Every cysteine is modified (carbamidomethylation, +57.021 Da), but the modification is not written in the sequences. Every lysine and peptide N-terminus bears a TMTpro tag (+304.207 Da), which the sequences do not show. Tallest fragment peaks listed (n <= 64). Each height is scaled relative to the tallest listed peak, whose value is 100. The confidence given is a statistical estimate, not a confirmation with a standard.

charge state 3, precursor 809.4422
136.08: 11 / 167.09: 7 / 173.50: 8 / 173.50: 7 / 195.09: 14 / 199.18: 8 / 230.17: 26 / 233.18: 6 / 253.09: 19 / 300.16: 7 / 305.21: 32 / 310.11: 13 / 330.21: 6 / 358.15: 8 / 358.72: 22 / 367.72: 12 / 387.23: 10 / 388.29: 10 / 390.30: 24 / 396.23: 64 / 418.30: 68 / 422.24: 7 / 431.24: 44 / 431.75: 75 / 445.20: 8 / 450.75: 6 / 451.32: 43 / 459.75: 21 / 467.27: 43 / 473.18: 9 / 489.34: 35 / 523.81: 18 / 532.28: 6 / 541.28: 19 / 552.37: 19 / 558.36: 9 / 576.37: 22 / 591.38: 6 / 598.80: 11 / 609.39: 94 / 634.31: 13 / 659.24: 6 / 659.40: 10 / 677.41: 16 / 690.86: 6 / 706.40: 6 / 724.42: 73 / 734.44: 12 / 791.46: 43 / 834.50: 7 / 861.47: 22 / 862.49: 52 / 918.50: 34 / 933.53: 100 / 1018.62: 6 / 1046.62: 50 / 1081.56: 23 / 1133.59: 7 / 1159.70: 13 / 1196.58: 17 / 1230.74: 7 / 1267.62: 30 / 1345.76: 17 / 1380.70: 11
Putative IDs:
1. IASTGGAALIADYGHDGTK - near certain, 99%
Elemental formula: C94[13C]14H174N24[15N]4O34 | Error: -2.1 ppm | Explained intensity: 77% | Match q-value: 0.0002 | Source protein: Protein arginine methyltransferase NDUFAF7, mitochondrial (Ndufaf7, Q5XI79) | Protein positions: 284-302 | Species: Rattus norvegicus | Residues the ladder does not order: none
What each peak is: {"136.08": "Y immonium", "167.09": "internal-GH-CO", "195.09": "internal-GH", "253.09": "internal-HD", "300.16": "internal-IAD", "305.21": "intact tag", "310.11": "internal-GHD", "358.15": "internal-YGH", "390.30": "a1", "418.30": "b1", "422.24": "y5-H2O++", "431.24": "y5++", "450.75": "y6-H2O++", "451.32": "y1", "459.75": "y6++", "473.18": "internal-DYGH", "489.34": "b2", "532.28": "y7-H2O++", "541.28": "y7++", "552.37": "y2", "558.36": "b3-H2O", "576.37": "b3", "591.38": "y3-H2O", "598.80": "y8++", "609.39": "y3", "634.31": "y9++", "659.40": "b4-H2O", "677.41": "b4", "690.86": "y10++", "706.40": "y4-H2O", "724.42": "y4", "734.44": "b5", "791.46": "b6", "834.50": "a7", "861.47": "y5", "862.49": "b7", "918.50": "y6", "933.53": "b8", "1018.62": "a9", "1046.62": "b9", "1081.56": "y7", "1159.70": "b10", "1196.58": "y8", "1230.74": "b11", "1267.62": "y9", "1345.76": "b12", "1380.70": "y10"}

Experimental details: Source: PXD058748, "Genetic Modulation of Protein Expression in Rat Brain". organism=Rattus norvegicus. Sample conditions: material: whole brain. The protein sample was treated with trypsin for digestion. Run on Orbitrap Fusion, fragmented with HCD.